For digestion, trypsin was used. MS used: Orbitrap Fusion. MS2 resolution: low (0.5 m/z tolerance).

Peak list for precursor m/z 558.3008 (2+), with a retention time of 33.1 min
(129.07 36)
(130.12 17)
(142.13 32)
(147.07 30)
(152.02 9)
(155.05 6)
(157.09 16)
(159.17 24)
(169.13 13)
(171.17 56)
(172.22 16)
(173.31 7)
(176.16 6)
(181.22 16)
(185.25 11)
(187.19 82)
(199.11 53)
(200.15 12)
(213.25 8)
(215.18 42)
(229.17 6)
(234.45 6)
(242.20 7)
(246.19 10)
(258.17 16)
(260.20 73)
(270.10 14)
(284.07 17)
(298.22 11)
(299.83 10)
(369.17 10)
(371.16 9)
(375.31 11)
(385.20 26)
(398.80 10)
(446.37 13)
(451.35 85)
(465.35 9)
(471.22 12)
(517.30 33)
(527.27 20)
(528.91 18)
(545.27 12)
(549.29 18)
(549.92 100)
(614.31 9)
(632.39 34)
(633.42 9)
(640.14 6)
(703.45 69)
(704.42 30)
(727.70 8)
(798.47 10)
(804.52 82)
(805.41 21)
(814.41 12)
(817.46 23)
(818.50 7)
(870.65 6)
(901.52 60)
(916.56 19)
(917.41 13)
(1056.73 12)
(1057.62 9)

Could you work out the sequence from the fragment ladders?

Charge 2+ and m/z 558.3008 put the neutral mass of the precursor at 1114.587 Da.

y series, read from the C-terminus, starting from water plus a proton (19.018):
y1 147.07: +128.05 = K/Q
y2 260.20: +113.13 = L/I
y3 375.31: +115.11 = D
y4 446.37: +71.06 = A
y5 517.30: +70.93 = A
y6 632.39: +115.09 = D
y7 703.45: +71.06 = A
y8 804.52: +101.07 = T
y9 901.52: +97.00 = P
The whole peptide (MH+) lies 214.07 above the last y ion, matching possibly D + V, or L/I + T

Sequence with mass gaps: [214.07]PTADAADL(K/Q). L is written for L/I.

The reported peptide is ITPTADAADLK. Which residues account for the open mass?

- IT: calculated 214.132, observed 214.07
Peptide mass: 1114.587 Da (calculated).

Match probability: 0.99
Explained peaks: 451.35 y9++, 804.52 y8, 187.19 a2, 260.20 y2, 703.45 y7, 901.52 y9, 215.18 b2, 129.07 y1-H2O, 632.39 y6, 517.30 y5, 704.42 y7 isotope, 147.07 y1, 385.20 a4, 805.41 y8 isotope, 549.29 parent-H2O++, 446.37 y4, 375.31 y3, 633.42 y6 isotope, 242.20 y2-H2O